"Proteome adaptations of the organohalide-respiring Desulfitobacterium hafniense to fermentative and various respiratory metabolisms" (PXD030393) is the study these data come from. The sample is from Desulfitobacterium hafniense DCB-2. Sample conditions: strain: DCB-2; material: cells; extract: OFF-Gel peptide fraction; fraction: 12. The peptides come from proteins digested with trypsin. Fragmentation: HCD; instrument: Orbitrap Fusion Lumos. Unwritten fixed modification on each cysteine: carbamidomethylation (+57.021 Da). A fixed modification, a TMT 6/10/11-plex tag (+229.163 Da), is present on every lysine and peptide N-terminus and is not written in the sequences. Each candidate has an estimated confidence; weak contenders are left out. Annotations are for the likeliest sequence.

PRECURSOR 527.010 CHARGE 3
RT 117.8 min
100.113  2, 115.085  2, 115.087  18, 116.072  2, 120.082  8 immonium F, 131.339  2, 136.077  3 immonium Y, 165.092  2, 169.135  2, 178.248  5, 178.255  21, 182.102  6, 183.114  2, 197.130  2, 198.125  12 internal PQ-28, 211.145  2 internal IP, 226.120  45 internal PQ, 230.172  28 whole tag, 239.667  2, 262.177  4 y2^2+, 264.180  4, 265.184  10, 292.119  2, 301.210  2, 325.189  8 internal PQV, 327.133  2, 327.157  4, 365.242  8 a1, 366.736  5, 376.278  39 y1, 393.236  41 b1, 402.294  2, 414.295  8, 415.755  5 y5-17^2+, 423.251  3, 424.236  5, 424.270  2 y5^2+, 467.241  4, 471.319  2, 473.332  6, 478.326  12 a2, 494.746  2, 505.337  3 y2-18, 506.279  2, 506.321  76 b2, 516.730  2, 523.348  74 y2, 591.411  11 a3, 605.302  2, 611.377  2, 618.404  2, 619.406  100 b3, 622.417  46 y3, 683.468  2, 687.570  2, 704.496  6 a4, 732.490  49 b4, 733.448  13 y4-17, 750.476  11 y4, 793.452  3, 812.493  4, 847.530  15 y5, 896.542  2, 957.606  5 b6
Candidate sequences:
  YIIIPQVFK (confidence 99%)
Chemical formula: C73[13C]8H129N13[15N]2O16 | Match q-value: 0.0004 | From protein: Polar amino acid ABC transporter, inner membrane subunit (Dhaf_3795, B8FRQ1) | Species: Desulfitobacterium hafniense | Measured neutral mass: 1578.008 Da | Residues whose order the peaks leave open: none